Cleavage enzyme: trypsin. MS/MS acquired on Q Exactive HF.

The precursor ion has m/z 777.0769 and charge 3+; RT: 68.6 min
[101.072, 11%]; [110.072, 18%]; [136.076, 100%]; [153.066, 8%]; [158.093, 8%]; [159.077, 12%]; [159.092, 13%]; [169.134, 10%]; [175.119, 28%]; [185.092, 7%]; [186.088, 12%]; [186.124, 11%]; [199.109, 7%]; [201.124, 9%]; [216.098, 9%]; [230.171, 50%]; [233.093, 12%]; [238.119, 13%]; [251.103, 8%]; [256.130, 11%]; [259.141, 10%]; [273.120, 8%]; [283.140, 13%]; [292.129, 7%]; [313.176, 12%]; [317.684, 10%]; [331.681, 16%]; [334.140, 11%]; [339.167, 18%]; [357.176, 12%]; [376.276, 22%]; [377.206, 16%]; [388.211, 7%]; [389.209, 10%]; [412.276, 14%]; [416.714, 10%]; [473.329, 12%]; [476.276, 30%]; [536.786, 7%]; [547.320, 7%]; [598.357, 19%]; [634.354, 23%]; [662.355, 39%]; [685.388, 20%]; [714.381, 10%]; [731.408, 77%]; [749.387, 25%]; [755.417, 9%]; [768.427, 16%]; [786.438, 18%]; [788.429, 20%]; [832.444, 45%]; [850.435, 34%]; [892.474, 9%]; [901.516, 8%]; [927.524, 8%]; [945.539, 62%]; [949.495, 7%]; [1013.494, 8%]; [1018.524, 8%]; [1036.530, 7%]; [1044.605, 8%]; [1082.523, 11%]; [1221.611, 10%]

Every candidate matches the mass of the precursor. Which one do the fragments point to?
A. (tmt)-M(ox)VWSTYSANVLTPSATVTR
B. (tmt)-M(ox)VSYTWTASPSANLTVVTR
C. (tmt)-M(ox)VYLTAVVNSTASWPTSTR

Answer: A
Matched b and y ions per candidate: 13 for A, 4 for B and 3 for C.

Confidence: near certain, 99%
Annotation: 136.08 = Y immonium, 158.09 = y1-17, 159.08 = internal SA, 159.09 = W immonium, 175.12 = y1, 185.09 = internal PS, 186.09 = internal AN, 199.11 = internal TP, 201.12 = internal TV, 230.17 = intact tag, 233.09 = internal YS-18, 238.12 = internal PSA-18, 251.10 = internal YS, 256.13 = internal PSA, 259.14 = y2-17, 273.12 = internal SAN, 317.68 = y6^2+, 357.18 = internal TPSA, 377.21 = b1, 412.28 = b2-64, 476.28 = b2, 547.32 = y5, 598.36 = b3-64, 634.35 = y6, 662.36 = b3, 685.39 = b4-64, 714.38 = y7-17, 731.41 = y7, 749.39 = b4, 786.44 = b5-64, 850.44 = b5, 927.52 = y9-18, 945.54 = y9, 949.50 = b6-64, 1013.49 = b6, 1036.53 = b7-64, 1044.61 = y10, 1082.52 = b7-18, 1221.61 = b9-64